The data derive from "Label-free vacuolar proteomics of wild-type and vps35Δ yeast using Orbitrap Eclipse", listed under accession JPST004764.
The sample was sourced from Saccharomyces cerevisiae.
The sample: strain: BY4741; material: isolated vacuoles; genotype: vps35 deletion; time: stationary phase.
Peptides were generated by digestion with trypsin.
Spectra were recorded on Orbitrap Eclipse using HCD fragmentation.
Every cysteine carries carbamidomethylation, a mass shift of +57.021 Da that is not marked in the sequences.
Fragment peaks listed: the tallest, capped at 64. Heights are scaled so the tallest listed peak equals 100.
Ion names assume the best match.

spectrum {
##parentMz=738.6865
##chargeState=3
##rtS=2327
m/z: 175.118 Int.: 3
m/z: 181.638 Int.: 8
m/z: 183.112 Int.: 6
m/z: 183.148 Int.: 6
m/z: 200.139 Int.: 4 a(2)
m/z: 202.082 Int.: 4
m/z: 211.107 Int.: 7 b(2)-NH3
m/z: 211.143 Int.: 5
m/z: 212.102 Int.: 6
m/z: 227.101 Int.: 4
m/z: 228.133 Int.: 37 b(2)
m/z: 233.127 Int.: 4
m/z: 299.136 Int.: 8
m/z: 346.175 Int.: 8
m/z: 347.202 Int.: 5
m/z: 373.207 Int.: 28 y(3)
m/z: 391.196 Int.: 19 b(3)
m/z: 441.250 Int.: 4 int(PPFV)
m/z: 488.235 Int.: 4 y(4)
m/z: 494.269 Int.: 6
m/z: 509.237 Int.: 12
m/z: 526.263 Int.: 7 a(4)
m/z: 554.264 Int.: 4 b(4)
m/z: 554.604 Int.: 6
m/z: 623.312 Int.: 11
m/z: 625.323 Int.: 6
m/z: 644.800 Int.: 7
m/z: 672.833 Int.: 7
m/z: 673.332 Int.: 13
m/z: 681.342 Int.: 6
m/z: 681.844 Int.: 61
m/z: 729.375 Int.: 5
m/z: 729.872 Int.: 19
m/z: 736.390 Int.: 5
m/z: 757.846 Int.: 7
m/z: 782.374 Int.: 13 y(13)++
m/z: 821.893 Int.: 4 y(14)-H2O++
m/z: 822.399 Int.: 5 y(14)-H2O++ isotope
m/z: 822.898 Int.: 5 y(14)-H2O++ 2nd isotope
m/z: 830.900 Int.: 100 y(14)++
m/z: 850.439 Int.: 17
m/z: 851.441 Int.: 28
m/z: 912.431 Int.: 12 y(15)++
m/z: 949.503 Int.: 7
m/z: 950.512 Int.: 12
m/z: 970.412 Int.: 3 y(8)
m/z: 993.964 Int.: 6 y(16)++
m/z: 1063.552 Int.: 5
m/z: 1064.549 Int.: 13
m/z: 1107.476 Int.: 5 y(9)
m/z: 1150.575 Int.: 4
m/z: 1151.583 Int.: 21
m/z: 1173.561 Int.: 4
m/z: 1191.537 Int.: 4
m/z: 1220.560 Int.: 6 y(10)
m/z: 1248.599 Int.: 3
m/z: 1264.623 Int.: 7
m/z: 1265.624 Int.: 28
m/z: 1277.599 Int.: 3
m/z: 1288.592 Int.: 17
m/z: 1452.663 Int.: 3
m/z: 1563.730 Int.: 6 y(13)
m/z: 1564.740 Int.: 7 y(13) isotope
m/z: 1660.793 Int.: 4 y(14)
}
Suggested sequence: LNYYPPFVLHESHEDPEK
Confidence: 0.99
PTMs: none | Calculated mass: 2213.0429 Da | Mass error: -2.4 ppm | Backbone bonds with an ion: 9 of 17 | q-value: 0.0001 | From protein: Respiratory growth induced protein 1 (RGI1, P40043) | Protein's organism: Saccharomyces cerevisiae | Precursor neutral mass: 2213.038 Da | Stretches of unproven order: L1-N2, P6-V8, E11-E14, P16-K18